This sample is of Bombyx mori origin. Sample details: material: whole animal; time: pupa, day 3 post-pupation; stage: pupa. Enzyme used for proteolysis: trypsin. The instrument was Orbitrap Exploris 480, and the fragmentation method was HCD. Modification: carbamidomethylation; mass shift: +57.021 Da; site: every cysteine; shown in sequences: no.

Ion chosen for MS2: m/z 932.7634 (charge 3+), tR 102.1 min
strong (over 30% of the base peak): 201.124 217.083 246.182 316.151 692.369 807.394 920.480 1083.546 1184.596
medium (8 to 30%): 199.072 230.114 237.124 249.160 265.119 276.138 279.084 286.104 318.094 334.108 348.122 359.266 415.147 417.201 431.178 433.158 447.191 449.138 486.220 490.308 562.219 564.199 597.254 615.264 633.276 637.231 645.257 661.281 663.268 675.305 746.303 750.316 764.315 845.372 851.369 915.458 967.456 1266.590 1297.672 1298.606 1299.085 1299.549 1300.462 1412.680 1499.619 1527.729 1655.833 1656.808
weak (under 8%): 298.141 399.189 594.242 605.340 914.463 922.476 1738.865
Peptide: TVDTSEMVMM[+15.9949]KDDLTYLDSDMLVK
Chance of being right: 0.50
Next best: TVDTSEMVM[+15.9949]MKDDLTYLDSDMLVK 0.45
The site of the modification is ambiguous.
Observed mass: 2795.268 Da
Labelled peaks for the first candidate: 199.072 (internal DT-H2O) | 201.124 (b(2)) | 217.083 (internal DT) | 237.124 (internal TY-CO) | 246.182 (y(2)) | 265.119 (internal TY) | 276.138 (internal M[+15.9949]K) | 279.084 (internal MM[+15.9949]) | 298.141 (b(3)-H2O) | 316.151 (b(3)) | 318.094 (internal DSD) | 334.108 (internal SDM) | 348.122 (internal SEM) | 359.266 (y(3)) | 399.189 (b(4)-H2O) | 417.201 (b(4)) | 431.178 (internal LDSD) | 433.158 (internal DTSE) | 447.191 (internal SEMV) | 449.138 (internal DSDM) | 486.220 (b(5)-H2O) | 490.308 (y(4)) | 605.340 (y(5)) | 615.264 (b(6)-H2O) | 633.276 (b(6)) | 692.369 (y(6)) | 746.303 (b(7)-H2O) | 750.316 (b(13) 2+) | 764.315 (b(7)) | 807.394 (y(7)) | 845.372 (b(8)-H2O) | 920.480 (y(8)) | 967.456 (y(16) 2+) | 1083.546 (y(9)) | 1184.596 (y(10)) | 1297.672 (y(11)) | 1499.619 (b(13)) | 1527.729 (y(13)) | 1655.833 (y(14)) | 1738.865 (y(15)-CH4SO)